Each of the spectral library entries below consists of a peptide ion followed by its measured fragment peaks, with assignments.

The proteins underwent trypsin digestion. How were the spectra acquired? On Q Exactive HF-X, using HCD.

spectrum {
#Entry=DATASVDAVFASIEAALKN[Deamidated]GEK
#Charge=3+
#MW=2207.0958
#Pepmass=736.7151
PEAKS
187.074:100% (b2)
270.112:96% (b3-H2O)
159.078:91% (a2)
925.492:77% (y18 2+)
832.444:74% (y16 2+)
288.122:73% (b3)
341.149:67% (b4-H2O)
448.209:60% (y4)
961.511:56%
1378.738:51% (y13)
1160.630:45% (y11)
689.873:43% (y13 2+)
960.514:43% (y9)
1231.668:40% (y12)
242.116:38%
333.181:37% (y3)
286.143:36% (int(VDA))
145.099:34% (int(AT-CO))
373.176:34% (int(ASVD))
881.976:34% (y17 2+)
173.094:33% (int(AT))
831.467:27% (y8)
774.927:24% (y15 2+)
739.408:24% (y14 2+)
428.182:23% (b5-H2O)
313.155:22%
260.127:22% (a3)
576.306:21% (y5)
1073.597:21% (y10)
454.235:21%
760.429:18% (y7)
668.690:18%
355.165:17%
509.241:17%
689.391:16% (y6)
120.082:16% (F immonium)
302.139:16% (int(SVD))
472.245:14% (y9-NH3 2+)
1011.537:14% (y20 2+)
527.253:14% (b6-H2O)
359.160:13% (b4)
147.115:13% (y1)
731.043:13% (p-NH3 3+)
616.339:12% (y12 2+)
410.170:12%
446.192:12% (b5)
812.388:11% (b9-H2O)
438.203:11%
129.104:11% (y1-H2O)
159.114:11% (int(SV-CO))
580.819:10% (y11 2+)
155.083:10% (int(AT-H2O))
187.109:10% (int(SV))
433.214:9% (int(DAVF))
243.098:9%
426.199:9%
504.248:9%
543.282:9%
1477.813:9% (y14)
385.213:8% (int(VDAV))
300.945:8%
672.345:8%
601.302:8%
525.274:8%
}
Confidence in the match: near certain, 99%

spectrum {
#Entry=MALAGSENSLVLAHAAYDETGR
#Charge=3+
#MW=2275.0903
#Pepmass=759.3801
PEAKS
203.087:100% (b2)
945.467:75% (y18 2+)
267.153:75%
980.983:68% (y19 2+)
316.173:66% (b3)
579.297:65%
878.447:64%
120.083:60%
313.191:57% (int(ALAG))
741.429:49%
500.240:47%
175.092:47% (a2)
157.136:46%
749.404:44%
875.448:44%
793.912:43%
295.148:42%
185.131:39%
226.158:38%
1019.466:33% (y9)
101.073:33%
1203.588:30% (y11)
129.104:27%
412.262:26%
1090.501:26% (y10)
1361.670:24%
228.138:23%
309.186:23%
359.209:23%
235.112:22%
882.388:22%
306.148:22% (int(AAY))
136.077:22% (Y immonium)
577.329:21%
104.054:21% (M immonium)
548.831:20%
931.995:20%
216.100:20% (int(AGS))
613.326:19%
1037.532:19% (y20 2+)
804.455:19%
213.162:19%
548.335:18%
185.168:17%
462.236:17% (y4)
916.952:16% (y17 2+)
793.417:15%
329.186:15% (int(LAGS))
982.521:15%
1098.609:15%
373.286:15%
207.116:14%
175.120:14% (y1)
1360.685:14%
200.142:14%
1172.584:14%
522.274:13%
147.114:13%
808.912:13% (y15 2+)
811.369:13% (y7)
472.244:13%
566.305:13%
1302.665:13% (y12)
681.343:12%
}
Confidence in the match: near certain, 99%

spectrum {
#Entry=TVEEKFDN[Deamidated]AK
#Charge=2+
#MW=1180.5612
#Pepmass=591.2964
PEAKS
173.131:100% (a2)
218.153:48% (y2)
981.466:45% (y8)
201.126:35% (b2)
129.104:30% (y1-H2O)
147.115:20% (y1)
482.231:19% (y8-H2O 2+)
964.443:17% (b8)
852.420:13% (y7)
595.279:11% (y5)
723.376:11% (y6)
963.451:10% (y8-H2O)
130.088:10% (y1-NH3)
1002.537:9%
491.237:9% (y8 2+)
249.094:8%
540.772:8% (y9 2+)
320.131:8%
501.773:7%
460.725:7%
333.181:7% (y3)
330.170:7% (b3)
186.126:7%
460.223:7%
933.507:7%
538.300:6%
934.497:6%
214.056:6%
200.142:6% (y2-H2O)
582.292:6% (p-H2O 2+)
101.073:6%
746.307:5%
764.372:5%
764.343:5%
763.408:5%
110.073:5%
543.804:5%
980.490:4%
240.137:4%
214.121:4%
856.401:4%
459.214:4% (b4)
969.491:4%
448.211:3% (y4)
834.417:3% (y7-H2O)
577.272:3% (y5-H2O)
259.096:3% (int(EE))
244.168:3%
157.136:3%
849.408:3% (b7)
506.228:3% (int(KFDN[Deamidated]))
128.109:3%
145.099:3%
863.449:3%
716.389:3%
391.205:3% (int(KFD))
578.320:3%
509.253:3%
155.120:3%
136.078:3%
783.380:3%
150.057:3%
332.199:3%
300.938:3%
}
Confidence in the match: near certain, 99%